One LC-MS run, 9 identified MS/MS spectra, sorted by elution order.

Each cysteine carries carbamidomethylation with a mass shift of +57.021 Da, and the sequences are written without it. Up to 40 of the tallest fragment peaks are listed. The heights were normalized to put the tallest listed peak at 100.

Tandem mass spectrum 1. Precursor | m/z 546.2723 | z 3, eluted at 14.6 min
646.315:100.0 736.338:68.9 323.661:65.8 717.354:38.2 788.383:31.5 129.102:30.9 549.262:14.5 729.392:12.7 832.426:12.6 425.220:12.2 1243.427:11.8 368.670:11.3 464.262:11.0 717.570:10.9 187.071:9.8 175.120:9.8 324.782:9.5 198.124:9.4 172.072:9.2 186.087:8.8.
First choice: THAPASGNLAAPSSAER (good, 90%)
Modified residues: none
Bonds covered: 6 of 16
Taxon: Caulobacter vibrioides
Fragment annotation: 646.315 (y6) | 736.338 (b8) | 323.661 (y6 2+) | 717.354 (y7) | 788.383 (y8) | 549.262 (y5) | 425.220 (b9 2+) | 368.670 (b8 2+) | 175.120 (y1) | 172.072 (internal GN)

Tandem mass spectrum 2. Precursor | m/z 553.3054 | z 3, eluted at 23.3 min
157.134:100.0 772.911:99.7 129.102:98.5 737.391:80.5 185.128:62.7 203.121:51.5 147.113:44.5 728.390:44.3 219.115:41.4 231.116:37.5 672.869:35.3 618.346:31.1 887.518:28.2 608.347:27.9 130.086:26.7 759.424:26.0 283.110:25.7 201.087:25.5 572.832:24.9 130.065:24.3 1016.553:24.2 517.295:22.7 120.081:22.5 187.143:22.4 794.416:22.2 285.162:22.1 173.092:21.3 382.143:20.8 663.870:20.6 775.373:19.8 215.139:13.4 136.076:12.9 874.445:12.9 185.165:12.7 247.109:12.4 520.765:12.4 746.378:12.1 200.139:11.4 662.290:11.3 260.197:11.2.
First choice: LAEEAKEKLEEQIK (firm, 99%)
Modified residues: none
Bonds covered: 11 of 13
Taxon: Caulobacter vibrioides
Fragment annotation: 157.134 (a2) | 772.911 (y13 2+) | 129.102 (y1-H2O) | 737.391 (y12 2+) | 185.128 (b2) | 147.113 (y1) | 728.390 (y12-H2O 2+) | 672.869 (y11 2+) | 887.518 (y7) | 608.347 (y10 2+) | 130.086 (y1-NH3) | 759.424 (y6) | 201.087 (internal AE) | 572.832 (y9 2+) | 1016.553 (y8) | 517.295 (y4) | 173.092 (internal AE-CO) | 663.870 (y11-H2O 2+) | 200.139 (internal AK) | 260.197 (y2)

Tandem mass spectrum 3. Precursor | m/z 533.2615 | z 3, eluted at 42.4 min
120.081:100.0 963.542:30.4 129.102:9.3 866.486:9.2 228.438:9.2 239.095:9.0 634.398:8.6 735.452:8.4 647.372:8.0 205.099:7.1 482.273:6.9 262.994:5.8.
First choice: FGEDDAPMTAFIRK (good, 90%)
Modified residues: none
Bonds covered: 5 of 13
Taxon: Caulobacter vibrioides
Fragment annotation: 120.081 (F immonium) | 963.542 (y8) | 129.102 (y1-H2O) | 866.486 (y7) | 634.398 (y5) | 735.452 (y6) | 205.099 (b2) | 482.273 (y8 2+)

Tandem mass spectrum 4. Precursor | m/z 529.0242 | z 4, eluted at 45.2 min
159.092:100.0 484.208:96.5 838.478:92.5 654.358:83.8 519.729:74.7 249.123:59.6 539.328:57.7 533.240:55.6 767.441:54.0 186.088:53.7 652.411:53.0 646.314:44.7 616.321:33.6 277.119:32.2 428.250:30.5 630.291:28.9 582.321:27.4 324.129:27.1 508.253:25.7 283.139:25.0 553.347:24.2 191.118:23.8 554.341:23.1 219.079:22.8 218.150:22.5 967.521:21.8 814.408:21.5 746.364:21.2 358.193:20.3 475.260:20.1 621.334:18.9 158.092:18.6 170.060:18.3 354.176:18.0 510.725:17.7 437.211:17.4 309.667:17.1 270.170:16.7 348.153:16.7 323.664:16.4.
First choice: AM[Oxidation]KGELPANAFEALDAHIAK (firm, 99%)
Modified residues: oxidation on M2
Bonds covered: 10 of 19
Taxon: Caulobacter vibrioides
Fragment annotation: 838.478 (y8) | 654.358 (y6) | 539.328 (y5) | 533.240 (b5) | 767.441 (y7) | 646.314 (b6) | 428.250 (internal KGEL) | 630.291 (internal PANAFE) | 582.321 (b6-CH4SO) | 324.129 (internal DAH) | 283.139 (internal PAN) | 219.079 (b2) | 218.150 (y2) | 967.521 (y9) | 814.408 (b8) | 475.260 (y9-H2O 2+) | 354.176 (internal PANA) | 270.170 (y5 2+) | 348.153 (internal AFE) | 323.664 (b6 2+)

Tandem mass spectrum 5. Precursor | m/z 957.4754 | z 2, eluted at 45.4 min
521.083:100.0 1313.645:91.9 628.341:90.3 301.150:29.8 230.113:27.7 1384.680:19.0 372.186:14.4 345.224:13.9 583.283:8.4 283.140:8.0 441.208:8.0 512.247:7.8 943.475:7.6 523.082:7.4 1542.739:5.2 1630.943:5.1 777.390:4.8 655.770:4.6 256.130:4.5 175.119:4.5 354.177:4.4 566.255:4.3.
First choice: TQAASAAPSWSIDPADVAR (firm, 99%)
Modified residues: none
Bonds covered: 9 of 18
Taxon: Caulobacter vibrioides
Fragment annotation: 1313.645 (y12) | 628.341 (y6) | 301.150 (b3) | 230.113 (b2) | 1384.680 (y13) | 372.186 (b4) | 345.224 (y3) | 583.283 (b7-H2O) | 283.140 (b3-H2O) | 441.208 (b5-H2O) | 512.247 (b6-H2O) | 943.475 (y9) | 1542.739 (y15) | 256.130 (internal APS) | 175.119 (y1) | 354.177 (b4-H2O)

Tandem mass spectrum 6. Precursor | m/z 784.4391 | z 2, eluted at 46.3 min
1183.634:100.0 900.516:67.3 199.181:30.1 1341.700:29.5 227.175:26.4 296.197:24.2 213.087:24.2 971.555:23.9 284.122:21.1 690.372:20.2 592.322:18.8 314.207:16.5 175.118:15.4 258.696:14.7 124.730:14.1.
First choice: LLSAPDAPITVTVDR (firm, 99%)
Modified residues: none
Bonds covered: 7 of 14
Taxon: Caulobacter vibrioides
Fragment annotation: 1183.634 (y11) | 900.516 (y8) | 199.181 (a2) | 1341.700 (y13) | 227.175 (b2) | 296.197 (b3-H2O) | 213.087 (internal PD) | 971.555 (y9) | 284.122 (internal APD) | 690.372 (y6) | 592.322 (y11 2+) | 314.207 (b3) | 175.118 (y1)

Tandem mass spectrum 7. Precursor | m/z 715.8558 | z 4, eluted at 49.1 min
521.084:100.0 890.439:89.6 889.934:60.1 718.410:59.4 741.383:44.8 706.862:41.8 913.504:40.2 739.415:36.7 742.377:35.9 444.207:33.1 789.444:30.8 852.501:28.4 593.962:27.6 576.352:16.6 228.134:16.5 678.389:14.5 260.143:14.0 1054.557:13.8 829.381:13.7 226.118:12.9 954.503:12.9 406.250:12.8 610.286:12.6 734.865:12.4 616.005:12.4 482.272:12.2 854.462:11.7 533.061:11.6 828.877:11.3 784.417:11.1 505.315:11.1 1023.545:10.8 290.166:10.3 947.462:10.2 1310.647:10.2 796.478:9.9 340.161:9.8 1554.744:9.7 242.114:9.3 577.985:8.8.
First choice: AEKDPSILNNPQNEEEEALYAVMKK (good, 90%)
Modified residues: none
Bonds covered: 10 of 24
Taxon: Caulobacter vibrioides
Fragment annotation: 890.439 (y15 2+ M+1) | 889.934 (y15 2+) | 741.383 (b7) | 739.415 (y6) | 444.207 (b4) | 852.501 (y7) | 576.352 (y5) | 406.250 (y3) | 610.286 (b6-H2O) | 854.462 (b8) | 505.315 (y4) | 1310.647 (y11) | 340.161 (internal NPQ)
Apparently also in the isolation window: DRPLPVFGTAKPGETVTASFAGQTLTAK, charge 4, m/z 715.89; its peaks: 482.272 (b4) | 678.389 (b6) | 718.410 (y7) | 789.444 (y8) | 1023.545 (y10)

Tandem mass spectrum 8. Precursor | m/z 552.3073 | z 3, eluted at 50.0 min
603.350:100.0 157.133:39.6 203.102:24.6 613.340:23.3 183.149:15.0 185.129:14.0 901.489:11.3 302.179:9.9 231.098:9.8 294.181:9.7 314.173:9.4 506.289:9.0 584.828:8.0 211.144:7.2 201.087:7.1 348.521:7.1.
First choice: ALEAELAGSPIPPVYK (good, 90%)
Modified residues: none
Bonds covered: 3 of 15
Taxon: Caulobacter vibrioides
Fragment annotation: 603.350 (y5) | 157.133 (a2) | 183.149 (internal PI-CO) | 185.129 (b2) | 302.179 (y5 2+) | 294.181 (internal PPV) | 314.173 (b3) | 211.144 (internal PI) | 201.087 (internal EA)

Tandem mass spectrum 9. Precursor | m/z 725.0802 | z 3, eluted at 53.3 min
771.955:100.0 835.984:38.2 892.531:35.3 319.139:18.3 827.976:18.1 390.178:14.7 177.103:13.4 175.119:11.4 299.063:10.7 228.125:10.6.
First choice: GFNAIQPGGPVPRPDVLIVAR (good, 90%)
Modified residues: none
Bonds covered: 5 of 20
Taxon: Caulobacter vibrioides
Fragment annotation: 771.955 (y15 2+) | 835.984 (y16 2+) | 892.531 (y17 2+) | 319.139 (b3) | 390.178 (b4) | 177.103 (a2) | 175.119 (y1)

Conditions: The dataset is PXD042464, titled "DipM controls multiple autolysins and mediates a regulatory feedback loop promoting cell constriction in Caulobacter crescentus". Source species: Caulobacter vibrioides. The study maps protein interaction partners of the cell-division regulator DipM and its autolysin targets in Caulobacter crescentus by crosslinking co-immunoprecipitation and mass spectrometry. These runs belong to the SdpA-FLAG bait experiment, in which the FLAG-tagged lytic transglycosylase SdpA is compared with an untagged SdpA control strain. Sample details: strain: NA1000 derivative; material: cells; extract: anti-FLAG co-immunoprecipitation after formaldehyde crosslinking. Enzymatic digestion was performed using trypsin. The mass spectrometer used was Q Exactive Plus, with HCD as the fragmentation method.